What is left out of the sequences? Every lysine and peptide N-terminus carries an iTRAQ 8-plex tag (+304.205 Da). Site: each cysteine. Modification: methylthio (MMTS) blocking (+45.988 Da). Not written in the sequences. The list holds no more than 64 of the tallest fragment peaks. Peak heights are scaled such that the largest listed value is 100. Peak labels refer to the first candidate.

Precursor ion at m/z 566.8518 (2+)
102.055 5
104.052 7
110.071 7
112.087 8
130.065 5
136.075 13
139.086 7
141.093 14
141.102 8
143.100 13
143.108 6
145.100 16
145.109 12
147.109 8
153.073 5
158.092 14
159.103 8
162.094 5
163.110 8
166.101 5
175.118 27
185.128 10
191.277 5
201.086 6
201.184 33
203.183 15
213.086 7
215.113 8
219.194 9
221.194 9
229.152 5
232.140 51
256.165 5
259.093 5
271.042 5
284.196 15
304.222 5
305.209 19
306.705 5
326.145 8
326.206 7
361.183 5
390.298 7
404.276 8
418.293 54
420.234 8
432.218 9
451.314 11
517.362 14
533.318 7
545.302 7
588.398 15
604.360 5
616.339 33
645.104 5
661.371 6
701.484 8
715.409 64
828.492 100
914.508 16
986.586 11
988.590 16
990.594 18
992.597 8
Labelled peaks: 175.118 [y1], 232.140 [y2], 361.183 [y3], 432.218 [y4], 545.302 [y5], 616.339 [y6], 715.409 [y7], 418.293 [b1], 517.362 [b2], 588.398 [b3], 701.484 [b4], 158.092 [y1-NH3], 215.113 [y2-NH3], 390.298 [a1], 256.165 [int. ALA], 284.196 [int. VAL], 102.055 [E immonium], 112.087 [R-NH3 immonium], 305.209 [whole tag]
Top hit: IVALAEGR - very high
Molecular formula: C43[13C]7H89N14[15N]O14 | Precursor error: -2.5 ppm | Explained intensity: 43% | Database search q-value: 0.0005 | Residues whose order the peaks leave open: none

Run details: The analysed material came from Triticum aestivum. Flag leaf protein extracted in SDS buffer, chloroform/methanol precipitated, trypsin digested, reduced/alkylated (TCEP/MMTS), iTRAQ 8-plex labelled and pooled; high-pH C18 fractionation into 12 fractions; nanoLC C18 on Q Exactive HF, data-dependent MS/MS. Conditions of this sample: strain: near-isogenic line pair qDSI.4B.1-8; material: flag leaf; time: 7 days after anthesis; fraction: 8. enzyme=trypsin. Acquired on Q Exactive HF.